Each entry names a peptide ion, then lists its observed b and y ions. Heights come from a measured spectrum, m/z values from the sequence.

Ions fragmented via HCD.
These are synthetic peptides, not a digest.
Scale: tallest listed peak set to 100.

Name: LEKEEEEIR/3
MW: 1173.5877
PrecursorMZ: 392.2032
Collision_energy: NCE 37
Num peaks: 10
175.12 65 y1
243.13 5 b2
288.20 100 y2
417.25 37 y3
466.74 5 y7^2
500.27 2 b4
546.29 39 y4
675.33 51 y5
804.37 78 y6
932.47 1 y7

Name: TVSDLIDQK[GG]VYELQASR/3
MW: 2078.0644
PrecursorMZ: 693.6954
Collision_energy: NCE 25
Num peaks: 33
175.12 4 y1
201.12 71 b2
262.15 5 y2
288.16 4 b3
333.19 8 y3
403.18 4 b4
433.72 3 y7^2
461.25 14 y4
483.26 1 y8^2
516.27 4 b5
557.79 3 b9^2
574.33 13 y5
604.33 3 y9^2
607.32 2 b10^2
629.35 3 b6
668.35 5 y10^2
703.37 19 y6
725.87 14 y11^2
744.38 2 b7
782.41 20 y12^2
838.95 8 y13^2
866.44 38 y7
872.44 3 b8
896.47 9 y14^2
909.47 3 b15^2
939.98 100 y15^2
965.51 15 y8
989.52 2 y16^2
1114.57 4 b9
1207.64 4 y9
1213.64 3 b10
1335.70 2 y10
1450.73 4 y11

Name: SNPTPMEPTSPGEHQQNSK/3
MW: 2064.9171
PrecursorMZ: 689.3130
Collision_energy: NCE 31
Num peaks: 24
147.11 5 y1
202.08 29 b2
234.14 4 y2
299.14 7 b3
348.19 6 y3
371.19 4 y6^2
400.18 7 b4
476.25 5 y4
512.74 24 y9^2
556.26 77 y10^2
604.30 8 y5
606.78 3 y11^2
655.31 73 y12^2
719.83 18 y13^2
741.36 12 y6
785.35 13 y14^2
833.88 100 y15^2
884.40 14 y16^2
927.43 5 y8
932.93 11 y17^2
1024.48 41 y9
1111.51 10 y10
1309.61 45 y12
1438.66 4 y13

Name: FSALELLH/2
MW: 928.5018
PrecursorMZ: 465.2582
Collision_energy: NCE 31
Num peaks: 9
156.08 100 y1
235.11 18 b2
269.16 22 y2
306.14 5 b3
382.24 9 y3
511.29 15 y4
624.37 20 y5
695.41 41 y6
782.44 27 y7

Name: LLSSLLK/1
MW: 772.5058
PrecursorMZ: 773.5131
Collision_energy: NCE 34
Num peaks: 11
147.11 25 y1
227.18 59 b2
260.20 59 y2
314.21 29 b3
373.28 33 y3
401.24 100 b4
460.31 36 y4
514.32 76 b5
547.34 69 y5
627.41 14 b6
660.43 11 y6

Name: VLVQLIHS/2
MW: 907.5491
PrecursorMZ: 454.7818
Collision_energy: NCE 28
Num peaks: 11
213.16 76 b2
243.11 46 y2
312.23 4 b3
348.71 10 y6^2
356.19 16 y3
405.25 3 y7^2
440.29 1 b4
469.28 21 y4
597.34 37 y5
696.40 100 y6
809.49 22 y7

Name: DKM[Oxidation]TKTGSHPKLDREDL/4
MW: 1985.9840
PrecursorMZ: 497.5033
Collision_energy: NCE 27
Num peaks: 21
132.10 3 y1
244.13 3 b2
310.66 3 b5^2
361.18 2 b6^2
409.88 8 b11^3
444.74 2 y7^2
456.57 5 y12^3
485.91 1 b13^3
492.21 2 b4
493.27 100 y8^2
501.74 27 b9^2
532.27 1 y4
581.96 11 y15^3
614.31 3 b11^2
620.31 2 b5
624.66 4 y16^3
633.83 5 y11^2
647.30 2 y5
684.35 17 y12^2
760.38 9 y6
985.53 1 y8